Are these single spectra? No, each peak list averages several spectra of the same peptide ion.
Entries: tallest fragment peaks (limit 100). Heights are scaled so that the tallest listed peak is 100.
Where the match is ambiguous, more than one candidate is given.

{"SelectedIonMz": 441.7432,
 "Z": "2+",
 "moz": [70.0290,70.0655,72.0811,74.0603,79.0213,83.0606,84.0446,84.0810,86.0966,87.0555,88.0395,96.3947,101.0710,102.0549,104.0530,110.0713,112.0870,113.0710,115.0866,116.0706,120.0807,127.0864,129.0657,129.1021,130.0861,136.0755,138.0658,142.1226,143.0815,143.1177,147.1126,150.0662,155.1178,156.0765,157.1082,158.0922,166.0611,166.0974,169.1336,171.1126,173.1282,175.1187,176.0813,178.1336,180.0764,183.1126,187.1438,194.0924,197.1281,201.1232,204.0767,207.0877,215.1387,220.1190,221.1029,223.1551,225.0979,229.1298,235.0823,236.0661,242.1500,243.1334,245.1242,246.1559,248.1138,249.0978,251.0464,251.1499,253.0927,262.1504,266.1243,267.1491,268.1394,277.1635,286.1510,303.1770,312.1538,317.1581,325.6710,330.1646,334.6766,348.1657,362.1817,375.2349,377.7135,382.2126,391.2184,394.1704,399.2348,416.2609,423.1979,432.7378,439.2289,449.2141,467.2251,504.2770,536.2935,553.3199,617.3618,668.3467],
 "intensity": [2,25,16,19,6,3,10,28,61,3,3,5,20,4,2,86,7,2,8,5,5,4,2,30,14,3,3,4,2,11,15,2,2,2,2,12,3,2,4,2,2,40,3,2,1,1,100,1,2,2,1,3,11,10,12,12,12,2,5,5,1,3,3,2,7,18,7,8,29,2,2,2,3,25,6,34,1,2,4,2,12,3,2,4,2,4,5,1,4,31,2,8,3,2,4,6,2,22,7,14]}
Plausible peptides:
#1 TLDHIGAR	99%
Elemental formula: C37H63N13O12 | Calculated mass: 881.4719 Da | Matched intensity: 65% | Backbone bonds with an ion: 7 of 7
Labelled peaks: [(187.1438, "a2"), (110.0713, "imm. H"), (86.0966, "imm. L/I"), (175.1187, "y1"), (303.1770, "y3"), (416.2609, "y4"), (253.0927, "DH internal"), (277.1635, "y5²⁺"), (553.3199, "y5"), (101.0710, "GA-CO internal"), (74.0603, "a1"), (668.3467, "y6"), (334.6766, "y6²⁺"), (158.0922, "y1-NH3"), (223.1551, "HI-CO internal"), (225.0979, "DH-CO internal"), (215.1387, "b2"), (143.1177, "IG-CO internal"), (251.1499, "HI internal"), (432.7378, "parent-H2O²⁺"), (112.0870, "imm. R-NH3"), (286.1510, "y3-NH3"), (391.2184, "y7²⁺"), (325.6710, "y6-H2O²⁺"), (399.2348, "y4-NH3"), (467.2251, "b4"), (382.2126, "y7-H2O²⁺"), (88.0395, "imm. D"), (439.2289, "a4"), (246.1559, "y2"), (171.1126, "IG internal"), (229.1298, "y2-NH3"), (536.2935, "y5-NH3"), (197.1281, "b2-H2O"), (330.1646, "b3"), (129.0657, "GA internal"), (423.1979, "DHIG internal"), (157.1082, "y1-H2O"), (449.2141, "b4-H2O"), (242.1500, "IGA internal"), (312.1538, "b3-H2O")]

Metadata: Sample: Escherichia coli. MS/MS fragmentation: HCD.